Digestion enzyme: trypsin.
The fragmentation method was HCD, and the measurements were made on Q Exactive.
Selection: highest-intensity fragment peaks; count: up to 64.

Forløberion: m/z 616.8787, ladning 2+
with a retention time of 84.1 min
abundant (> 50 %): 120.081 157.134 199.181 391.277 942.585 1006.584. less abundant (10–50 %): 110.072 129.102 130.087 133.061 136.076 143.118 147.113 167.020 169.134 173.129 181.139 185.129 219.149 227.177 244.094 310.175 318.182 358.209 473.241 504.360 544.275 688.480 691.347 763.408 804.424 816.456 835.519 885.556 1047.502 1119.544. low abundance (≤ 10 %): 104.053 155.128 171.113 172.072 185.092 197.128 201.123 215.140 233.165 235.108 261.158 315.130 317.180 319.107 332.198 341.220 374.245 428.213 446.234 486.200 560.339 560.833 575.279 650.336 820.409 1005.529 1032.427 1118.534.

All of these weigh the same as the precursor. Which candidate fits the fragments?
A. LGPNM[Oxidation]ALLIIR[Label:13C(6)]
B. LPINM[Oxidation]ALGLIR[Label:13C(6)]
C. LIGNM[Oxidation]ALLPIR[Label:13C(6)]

Option C, LIGNM[Oxidation]ALLPIR[Label:13C(6)].

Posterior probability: 99%
Peak assignments:
104.053	imm. M
181.139	y1
199.181	a2
227.177	b2
319.107	int. GNM[Oxidation]
374.245	y3-NH3
391.277	y3
504.360	y4
560.339	y10^2
688.480	y6
835.519	y7
942.585	y9-CH4SO
1006.584	y9